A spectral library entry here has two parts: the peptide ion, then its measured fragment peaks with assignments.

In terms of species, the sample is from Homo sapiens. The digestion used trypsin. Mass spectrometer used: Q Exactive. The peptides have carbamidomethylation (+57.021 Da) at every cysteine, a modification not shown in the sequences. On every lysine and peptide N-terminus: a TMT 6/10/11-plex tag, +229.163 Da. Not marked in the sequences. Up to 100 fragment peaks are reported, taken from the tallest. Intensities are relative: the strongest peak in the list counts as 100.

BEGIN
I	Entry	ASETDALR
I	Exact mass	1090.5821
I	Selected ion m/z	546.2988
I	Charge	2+
Ion m/z, Abundance, ion
110.071, 9.2, 
112.087, 12.4, Imm-R-NH3
113.070, 3.4, 
115.086, 13.5, 
116.070, 14.4, 
120.080, 23.8, 
133.042, 4.1, 
133.671, 1.9, 
134.784, 2.0, 
136.075, 6.3, 
140.081, 8.0, 
156.076, 9.7, 
156.113, 9.2, 
157.108, 4.0, y1-H2O
157.133, 12.7, internal AL-CO
157.695, 2.1, 
158.092, 30.7, y1-NH3
175.118, 98.2, y1
176.159, 4.8, 
185.128, 4.7, internal AL
186.152, 3.3, 
187.070, 2.5, internal DA
188.159, 10.7, 
189.086, 3.9, internal SE-CO
195.221, 2.1, 
199.053, 6.8, 
199.071, 2.9, internal SE-H2O
203.583, 2.0, 
212.139, 4.8, 
213.086, 2.6, 
217.081, 9.1, internal SE
224.456, 2.3, 
228.170, 3.5, 
229.129, 2.7, 
230.151, 2.1, 
230.170, 54.2, tag ion
232.140, 10.2, 
235.119, 8.1, 
240.097, 2.3, 
247.056, 5.3, 
253.129, 5.6, 
255.144, 49.1, 
258.107, 2.3, 
271.176, 13.0, y2-NH3
272.171, 7.1, 
273.211, 13.0, a1
288.119, 5.7, internal TDA
288.202, 4.6, y2
290.145, 2.0, 
300.661, 3.8, 
301.207, 13.0, b1
318.130, 2.4, internal SET
324.200, 3.0, 
331.217, 3.2, 
342.214, 5.7, y3-NH3
343.255, 3.0, 
347.168, 2.2, 
358.175, 2.8, 
359.214, 6.1, 
359.239, 70.4, y3
376.274, 6.2, 
388.239, 9.9, b2
456.605, 2.1, 
457.240, 3.4, y4-NH3
458.282, 2.2, 
474.267, 3.2, y4
489.286, 7.4, a3
499.271, 2.2, b3-H2O
504.193, 4.5, 
517.280, 17.9, b3
524.280, 2.2, 
575.313, 10.1, y5
590.329, 2.5, a4
599.597, 2.1, 
600.319, 7.1, b4-H2O
618.328, 10.7, b4
635.352, 2.3, 
638.309, 2.6, 
661.371, 8.7, 
689.329, 4.9, 
704.356, 2.4, y6
715.345, 7.4, b5-H2O
720.563, 2.1, 
732.355, 2.3, 
733.354, 100.0, b5
734.372, 3.2, 
751.545, 2.4, 
776.394, 5.2, a6
791.386, 9.8, y7
804.391, 25.3, b6
862.426, 9.1, 
915.453, 3.8, 
916.436, 7.7, 
917.426, 2.9, 
919.454, 3.6, 
933.455, 23.0, 
935.467, 6.7, 
936.469, 15.1, 
975.461, 2.2, 
1087.163, 2.5, 
END
Posterior probability: 0.99

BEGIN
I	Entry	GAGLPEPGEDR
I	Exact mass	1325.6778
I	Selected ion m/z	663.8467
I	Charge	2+
Ion m/z, Abundance, ion
110.071, 12.1, 
112.050, 3.4, 
112.087, 12.9, Imm-R-NH3
113.071, 5.4, 
115.086, 11.4, 
116.070, 14.0, 
120.080, 7.3, 
134.993, 3.5, 
136.061, 5.4, 
136.075, 9.2, 
155.081, 16.6, internal PG
157.108, 4.9, y1-H2O
158.056, 6.5, 
158.092, 19.8, y1-NH3
159.076, 3.9, internal GE-CO
159.133, 2.9, 
173.149, 4.0, 
175.119, 100.0, y1
176.159, 4.8, 
186.153, 6.2, 
187.071, 5.6, internal GE
188.160, 16.0, 
195.076, 4.7, 
199.107, 11.5, internal PE-CO
210.087, 3.8, 
212.103, 5.0, 
213.087, 4.1, 
227.102, 16.9, internal PE
230.113, 3.0, 
230.170, 78.3, tag ion
231.097, 3.5, 
238.082, 5.0, 
240.097, 3.0, 
241.082, 3.0, 
248.180, 3.9, 
255.108, 5.8, 
255.145, 5.4, 
256.128, 5.9, 
257.051, 4.4, 
259.197, 7.7, a1
272.172, 3.4, 
273.119, 11.4, y2-NH3
273.212, 6.4, 
284.124, 16.0, internal EPG
287.191, 15.9, b1
288.203, 4.4, 
290.145, 50.4, y2
302.097, 4.9, internal GED
330.233, 16.2, a2
331.218, 6.6, 
335.149, 4.3, 
342.215, 2.9, 
345.197, 8.0, 
358.228, 16.8, b2
359.213, 9.4, 
376.275, 16.7, 
381.140, 3.4, 
381.176, 3.3, internal PEPG
387.255, 8.3, a3
398.167, 4.0, 
399.150, 26.9, internal PGED
415.250, 74.2, b3
416.177, 9.7, 
417.160, 3.5, 
459.183, 3.9, y4-NH3
460.260, 7.3, 
476.211, 3.6, y4
495.218, 3.4, 
500.339, 57.6, a4
500.374, 4.3, 
504.333, 11.3, 
510.218, 3.1, internal PEPGE
513.231, 16.0, 
528.334, 90.1, b4
539.208, 6.5, 
555.251, 4.7, y5-H2O
556.235, 34.0, y5-NH3
573.262, 87.5, y5
581.394, 4.5, 
619.361, 3.1, 
620.365, 3.8, 
625.388, 4.4, b5
635.323, 3.5, 
721.315, 3.6, 
726.434, 20.6, a6
739.325, 3.0, 
749.361, 4.5, 
754.427, 34.8, b6
782.333, 6.4, y7-NH3
799.357, 22.2, y7
807.389, 3.4, 
912.443, 4.2, y8
969.463, 6.6, y9
1040.501, 5.7, y10
1051.640, 2.9, 
1097.524, 10.9, 
1151.532, 6.8, 
1154.539, 4.4, 
1168.563, 29.1, 
1171.566, 20.6, 
END
Posterior probability: 0.99

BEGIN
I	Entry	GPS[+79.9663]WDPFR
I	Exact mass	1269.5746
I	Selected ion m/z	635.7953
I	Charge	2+
Ion m/z, Abundance, ion
112.086, 3.1, Imm-R-NH3
115.086, 2.5, 
116.070, 3.2, 
120.080, 4.8, Imm-F
158.091, 8.3, y1-NH3
159.090, 1.2, Imm-W
173.149, 2.1, 
175.118, 44.3, y1
186.152, 2.7, 
188.159, 1.8, 
190.096, 4.3, 
217.132, 15.1, internal PF-CO
230.169, 21.8, tag ion
245.127, 9.0, internal PF
255.143, 1.6, 
259.195, 4.8, a1
262.154, 4.8, 
287.190, 16.1, b1
305.159, 11.3, y2-NH3
306.177, 1.2, 
322.186, 2.2, y2
332.170, 4.2, 
359.206, 2.6, 
377.688, 1.3, 
383.216, 1.0, 
384.242, 1.3, b2
401.227, 5.6, y3-H2O
401.269, 1.5, 
402.211, 16.2, y3-NH3
419.238, 100.0, y3
443.278, 1.5, 
453.263, 7.6, b3-H3PO4
468.186, 1.9, 
471.273, 2.7, 
517.237, 2.1, y4-NH3
537.332, 1.4, 
586.802, 6.7, precursor-H3PO4^2+
595.807, 6.2, 
611.347, 7.5, 
625.310, 1.4, 
629.357, 2.6, 
639.340, 4.1, b4-H3PO4
656.367, 2.7, 
657.351, 2.5, 
682.384, 4.6, 
700.394, 2.0, 
720.341, 1.2, y5
754.367, 46.3, b5-H3PO4
772.378, 20.7, 
886.417, 1.5, y7-H3PO4
943.435, 1.2, 
970.491, 1.4, 
1000.453, 1.8, 
1014.474, 2.9, 
1017.481, 5.6, 
1032.483, 1.1, 
1035.490, 2.4, 
END
Posterior probability: 0.99

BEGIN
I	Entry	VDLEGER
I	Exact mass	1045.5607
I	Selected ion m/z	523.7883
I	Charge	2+
Ion m/z, Abundance, ion
110.071, 7.7, 
112.087, 18.6, Imm-R-NH3
113.071, 4.5, 
114.055, 4.3, 
115.086, 14.5, 
116.070, 20.8, 
120.081, 9.2, 
133.060, 2.9, 
133.097, 3.1, 
136.075, 9.4, 
141.065, 5.9, 
143.081, 4.5, 
143.118, 5.5, 
157.108, 3.4, y1-H2O
158.092, 36.9, y1-NH3
159.076, 8.3, internal EG-CO
159.091, 5.1, 
169.060, 4.6, internal EG-H2O
171.076, 3.7, 
173.092, 5.3, 
173.149, 3.7, 
175.119, 100.0, y1
176.159, 8.2, 
183.113, 3.1, 
185.092, 21.8, 
186.153, 5.8, 
187.071, 20.9, internal EG
188.159, 10.8, 
199.071, 3.0, 
201.087, 3.8, 
201.123, 13.6, internal DL-CO
210.025, 3.2, 
213.087, 3.6, 
215.102, 3.6, 
226.118, 4.5, 
227.102, 4.2, 
229.118, 7.0, internal DL
230.170, 94.0, tag ion
241.081, 3.9, 
243.134, 4.3, internal LE
244.165, 4.5, 
248.180, 8.7, 
252.097, 4.2, 
256.129, 6.6, 
259.092, 3.2, 
269.123, 8.2, 
270.108, 3.3, 
272.171, 3.9, 
286.138, 5.3, 
287.135, 8.1, y2-NH3
288.202, 4.0, 
298.103, 3.7, 
300.155, 3.0, internal LEG
301.243, 18.3, a1
304.161, 5.3, y2
326.145, 14.1, 
329.238, 19.8, b1
331.217, 3.9, 
344.156, 11.6, y3-NH3
345.196, 3.7, 
358.160, 3.2, internal DLE
358.227, 5.5, 
359.212, 8.2, 
361.182, 41.5, y3
365.237, 3.3, 
372.281, 6.2, 
376.275, 17.5, 
386.259, 13.1, 
416.231, 4.0, 
444.264, 95.6, b2
447.311, 6.1, 
464.322, 10.6, 
473.199, 6.4, y4-NH3
473.327, 23.1, 
474.238, 13.8, 
490.224, 6.4, y4
495.832, 12.0, 
519.837, 3.5, 
529.354, 8.3, a3
545.275, 8.5, 
548.359, 5.2, 
557.348, 36.0, b3
568.271, 2.9, 
572.321, 3.0, 
603.308, 65.3, y5
658.397, 10.8, a4
686.390, 28.0, b4
700.380, 3.1, 
701.307, 6.3, y6-NH3
718.334, 18.7, y6
743.411, 19.5, b5
817.400, 5.2, 
844.458, 9.3, 
871.412, 10.7, 
872.463, 5.2, 
874.421, 4.9, 
888.438, 29.3, 
889.434, 30.0, 
890.449, 7.7, 
891.448, 19.3, 
END
Posterior probability: 0.99

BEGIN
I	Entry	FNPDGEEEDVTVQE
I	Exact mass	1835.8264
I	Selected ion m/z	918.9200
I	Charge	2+
Ion m/z, Abundance, ion
115.086, 5.1, 
117.102, 4.6, 
120.080, 12.3, Imm-F
148.060, 8.8, y1
158.092, 6.7, 
159.076, 6.2, internal GE-CO
173.128, 30.3, internal VT-CO
175.118, 30.1, 
176.159, 8.9, 
183.112, 5.3, internal VT-H2O
186.581, 3.9, 
187.071, 15.2, internal GE
187.107, 16.3, internal DV-CO
195.075, 7.1, 
197.425, 4.2, 
199.053, 4.1, 
199.071, 10.2, 
201.122, 16.7, internal VT
213.086, 16.0, internal PD
215.101, 4.2, internal DV
217.081, 7.6, internal ED-CO
226.118, 16.7, 
227.065, 9.7, internal ED-H2O
228.134, 9.8, internal VQ
230.170, 58.7, tag ion
241.081, 54.9, 
243.132, 3.6, 
245.076, 5.8, internal ED
246.155, 5.7, 
252.874, 4.2, 
256.711, 4.0, 
258.108, 100.0, y2-H2O
259.092, 66.7, y2-NH3
265.274, 4.0, 
270.108, 5.6, internal PDG
272.171, 4.6, 
276.118, 22.0, y2
288.081, 6.2, 
298.139, 15.4, 
304.162, 5.7, 
339.201, 6.2, 
345.196, 14.5, 
349.243, 12.7, a1
354.208, 4.3, 
355.690, 3.7, 
356.108, 9.6, internal EED-H2O
358.159, 4.5, y3-NH3
374.118, 4.5, internal EED
375.932, 4.3, 
376.274, 21.0, 
377.238, 34.0, b1
381.139, 6.4, 
399.151, 5.3, internal PDGE
409.171, 5.5, 
427.180, 4.7, 
445.260, 10.5, 
463.285, 17.5, a2
473.255, 15.3, 
473.545, 5.5, 
490.279, 4.4, 
491.279, 85.1, b2
491.309, 5.6, 
492.264, 5.0, 
516.297, 10.1, 
544.292, 17.7, 
545.927, 4.9, 
588.334, 9.3, b3
625.329, 11.7, 
642.355, 96.3, 
645.337, 8.7, 
652.182, 4.6, 
657.752, 4.3, 
673.330, 20.7, 
692.282, 5.3, 
703.359, 94.1, b4
757.381, 4.3, 
760.380, 36.3, b5
772.262, 11.9, 
788.362, 17.7, 
845.862, 4.4, 
861.427, 20.0, a6
889.420, 71.7, b6
975.457, 8.0, 
990.469, 12.6, a7
992.209, 4.5, 
1018.465, 32.1, b7
1032.430, 10.3, 
1089.449, 6.3, 
1147.512, 13.4, b8
1156.025, 5.3, 
1244.523, 7.9, b9-H2O
1261.531, 5.9, 
1262.534, 72.4, b9
1361.604, 8.7, b10
1444.641, 6.7, b11-H2O
1462.655, 6.0, b11
1541.984, 5.8, 
END
Posterior probability: 0.99

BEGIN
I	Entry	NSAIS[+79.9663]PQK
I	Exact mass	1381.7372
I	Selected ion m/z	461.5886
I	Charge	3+
Ion m/z, Abundance, ion
110.071, 3.0, 
112.050, 3.9, 
112.086, 2.6, 
114.127, 6.6, 
115.086, 3.2, 
136.061, 1.9, 
136.075, 7.5, 
138.091, 3.7, 
139.086, 5.3, 
153.110, 2.7, 
155.081, 3.1, 
155.117, 3.9, 
167.081, 23.3, 
167.117, 3.6, 
171.112, 2.9, 
172.627, 1.9, 
173.149, 13.1, 
175.118, 3.8, 
176.159, 6.9, 
179.641, 2.1, 
186.153, 6.9, 
188.159, 5.2, 
193.639, 12.3, 
195.076, 3.3, 
197.121, 4.7, 
198.124, 6.8, 
202.128, 2.6, 
206.601, 4.0, 
208.593, 2.0, 
213.156, 2.2, 
215.633, 1.9, 
216.126, 2.0, 
220.599, 9.0, 
229.166, 2.6, 
230.170, 100.0, tag ion
237.167, 2.1, 
244.149, 3.7, 
246.192, 6.5, 
247.196, 8.3, 
248.180, 8.7, 
252.170, 10.6, 
261.173, 5.6, 
273.211, 3.1, 
283.168, 3.5, 
286.159, 2.7, 
291.183, 4.6, 
301.195, 5.2, y3^2+
309.681, 6.3, 
313.243, 5.5, 
316.218, 2.7, a1
328.254, 3.1, 
328.700, 2.2, 
330.270, 2.5, 
338.176, 3.7, 
344.213, 14.2, b1
344.248, 7.4, 
347.461, 2.2, 
353.463, 4.5, 
353.773, 2.0, 
358.206, 2.1, 
369.244, 3.4, 
376.120, 2.9, 
376.275, 49.0, y1
377.225, 47.5, 
380.119, 1.9, 
380.448, 2.3, 
386.123, 2.3, 
386.270, 3.0, 
386.457, 2.3, 
389.925, 2.7, 
394.911, 3.7, 
398.168, 2.9, 
403.249, 12.8, a2
413.234, 5.8, b2-H2O
415.286, 6.7, 
427.322, 2.6, 
428.927, 2.0, precursor-H3PO4^3+
431.244, 50.1, b2
446.638, 2.2, 
471.311, 9.2, 
473.328, 3.4, 
474.286, 18.4, a3
484.271, 5.6, b3-H2O
484.307, 3.7, 
486.326, 3.8, y2-H2O
487.306, 28.5, y2-NH3
502.281, 54.4, b3
504.333, 25.9, y2
505.313, 4.5, 
514.828, 2.6, 
543.338, 9.1, 
601.383, 2.1, y3
602.369, 4.2, 
615.365, 3.7, b4
663.365, 2.1, 
668.393, 2.5, 
680.391, 4.6, 
681.376, 2.5, 
684.388, 5.4, b5-H3PO4
698.401, 5.6, 
END
Posterior probability: 0.99